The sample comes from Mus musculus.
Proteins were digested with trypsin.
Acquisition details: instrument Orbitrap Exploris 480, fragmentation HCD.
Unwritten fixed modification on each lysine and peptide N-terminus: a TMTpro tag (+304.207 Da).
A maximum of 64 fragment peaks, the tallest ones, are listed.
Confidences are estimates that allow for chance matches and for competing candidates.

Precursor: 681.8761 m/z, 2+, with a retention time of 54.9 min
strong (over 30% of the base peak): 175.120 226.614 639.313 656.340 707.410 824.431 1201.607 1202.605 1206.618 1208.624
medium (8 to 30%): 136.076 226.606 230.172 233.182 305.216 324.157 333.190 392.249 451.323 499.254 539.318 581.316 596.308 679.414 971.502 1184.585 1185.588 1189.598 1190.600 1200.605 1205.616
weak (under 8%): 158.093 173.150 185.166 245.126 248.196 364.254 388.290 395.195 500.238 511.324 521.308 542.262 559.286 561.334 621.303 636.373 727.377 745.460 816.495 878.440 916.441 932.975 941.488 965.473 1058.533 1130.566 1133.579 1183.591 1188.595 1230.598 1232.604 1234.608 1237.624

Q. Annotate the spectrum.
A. y(1) at 175.120; y(3) at 333.190; y(5) at 559.286; y(6) at 656.340; y(7) at 727.377; y(8) at 824.431; y(9) at 971.502; b(1) at 392.249; b(2) at 539.318; b(3) at 636.373; b(4) at 707.410; y(1)-NH3 at 158.093; y(2)-NH3 at 245.126; y(5)-NH3 at 542.262; y(6)-NH3 at 639.313; b(2)-H2O at 521.308; a(1) at 364.254; a(2) at 511.324; a(4) at 679.414; internal-PPE at 324.157; internal-APPE at 395.195; tag ion at 305.216

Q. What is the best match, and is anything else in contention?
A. SFPAPPEASR [0.99]

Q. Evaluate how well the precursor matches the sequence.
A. m/z (calc) = 681.8705; error = +8.2 ppm.

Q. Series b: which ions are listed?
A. b1, b2, b3 and b4.

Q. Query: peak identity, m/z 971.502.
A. You are looking at y(9) at m/z 971.502, which corresponds to the last 9 residues (FPAPPEASR), charge 1+.

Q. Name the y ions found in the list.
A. y1, y3, y5, y6, y7, y8 and y9.